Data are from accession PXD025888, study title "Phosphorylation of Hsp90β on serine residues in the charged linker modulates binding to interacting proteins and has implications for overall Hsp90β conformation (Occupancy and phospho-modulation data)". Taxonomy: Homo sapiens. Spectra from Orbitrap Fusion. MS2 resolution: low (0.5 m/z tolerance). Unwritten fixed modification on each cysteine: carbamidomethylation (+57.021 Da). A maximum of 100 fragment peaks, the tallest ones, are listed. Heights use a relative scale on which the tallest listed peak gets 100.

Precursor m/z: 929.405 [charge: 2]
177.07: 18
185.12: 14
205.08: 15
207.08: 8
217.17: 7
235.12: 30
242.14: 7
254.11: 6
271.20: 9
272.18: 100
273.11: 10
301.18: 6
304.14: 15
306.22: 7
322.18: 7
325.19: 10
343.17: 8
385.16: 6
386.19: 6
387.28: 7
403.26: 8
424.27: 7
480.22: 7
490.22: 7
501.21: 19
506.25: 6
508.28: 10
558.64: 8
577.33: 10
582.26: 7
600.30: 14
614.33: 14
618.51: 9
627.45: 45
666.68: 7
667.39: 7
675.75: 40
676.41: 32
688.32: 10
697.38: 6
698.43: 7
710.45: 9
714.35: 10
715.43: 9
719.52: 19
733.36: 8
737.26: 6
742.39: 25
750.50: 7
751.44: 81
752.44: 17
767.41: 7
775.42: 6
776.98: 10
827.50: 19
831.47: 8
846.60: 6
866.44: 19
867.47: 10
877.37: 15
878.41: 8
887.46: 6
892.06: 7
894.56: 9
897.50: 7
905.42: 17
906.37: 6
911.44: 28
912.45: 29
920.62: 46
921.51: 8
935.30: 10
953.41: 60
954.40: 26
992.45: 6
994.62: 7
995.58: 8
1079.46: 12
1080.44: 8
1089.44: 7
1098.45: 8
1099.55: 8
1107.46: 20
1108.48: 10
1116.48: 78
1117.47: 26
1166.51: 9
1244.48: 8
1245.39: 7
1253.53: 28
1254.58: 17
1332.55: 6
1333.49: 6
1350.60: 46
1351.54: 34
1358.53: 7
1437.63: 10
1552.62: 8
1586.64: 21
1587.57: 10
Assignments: 185.12 y1, 272.18 y2, 387.28 y3, 501.21 y4, 614.33 y5, 751.44 y6, 866.44 y7, 953.41 y8, 1116.48 y9, 1253.53 y10, 627.45 y10(2+), 1350.60 y11, 675.75 y11(2+), 1437.63 y12, 719.52 y12(2+), 1552.62 y13, 776.98 y13(2+), 827.50 y14(2+), 205.08 b2, 306.22 b3, 508.28 b5, 742.39 b7, 905.42 b8, 992.45 b9, 1107.46 b10, 1244.48 b11, 1586.64 b14, 254.11 y2-H2O, 733.36 y6-H2O, 1098.45 y9-H2O, 1332.55 y11-H2O, 710.45 y12-H2O(2+), 403.26 b4-H2O, 490.22 b5-H2O, 887.46 b8-H2O, 1089.44 b10-H2O, 177.07 a2, 480.22 a5, 577.33 a6, 714.35 a7, 877.37 a8, 1079.46 a10, 920.62 prec-H2O(2+), 752.44 y6 isotope, 867.47 y7 isotope, 906.37 b8 isotope, 954.40 y8 isotope, 1108.48 b10 isotope, 1117.47 y9 isotope, 1245.39 b11 isotope, 1254.58 y10 isotope, 1351.54 y11 isotope, 1587.57 b14 isotope
Match: GFTDSPHYSDHLNDSR[Label:13C(6)15N(4)]
Est. probability: 0.99
Modifications: a heavy SILAC label on R16; Backbone bonds with an ion: 14 of 15; Organism: Homo sapiens; Observed mass: 1856.795 Da